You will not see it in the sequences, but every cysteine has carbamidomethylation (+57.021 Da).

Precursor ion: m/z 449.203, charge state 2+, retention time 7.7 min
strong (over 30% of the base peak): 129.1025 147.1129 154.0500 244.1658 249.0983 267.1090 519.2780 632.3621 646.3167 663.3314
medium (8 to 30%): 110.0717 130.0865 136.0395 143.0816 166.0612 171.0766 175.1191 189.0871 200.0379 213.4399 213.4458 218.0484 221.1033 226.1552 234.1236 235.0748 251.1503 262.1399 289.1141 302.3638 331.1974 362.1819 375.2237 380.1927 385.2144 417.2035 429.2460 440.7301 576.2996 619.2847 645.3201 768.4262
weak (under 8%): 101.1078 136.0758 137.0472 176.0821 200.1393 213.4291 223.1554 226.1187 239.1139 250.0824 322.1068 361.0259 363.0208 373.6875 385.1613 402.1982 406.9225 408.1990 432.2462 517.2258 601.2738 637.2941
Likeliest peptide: SM(+15.99)SSNLDK
Match probability: 0.99
Other possibilities: none
Modifications: oxidation on M2 | Molecular formula: C34H60N10O16S | Monoisotopic mass: 896.3909 Da | Intensity explained: 29% | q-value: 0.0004 | Specificity: one end was not made by the enzyme | Residues whose order the peaks leave open: S1-M2, S4-N5
Marked peaks: 101.1078: Imm-K, 129.1025: y1-H2O, 130.0865: y1-NH3, 147.1129: y1, 171.0766: b2-CH4SO, 235.0748: b2, 262.1399: y2, 289.1141: int SSN, 322.1068: b3, 375.2237: y3, 402.1982: int SSNL, 417.2035: precursor-CH4SO²⁺, 576.2996: y5, 645.3201: y6-H2O, 663.3314: y6

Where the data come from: This sample is of Legionella pneumophila origin. Proteolysis was carried out with trypsin. Spectra were acquired by HCD fragmentation; the instrument was Q Exactive.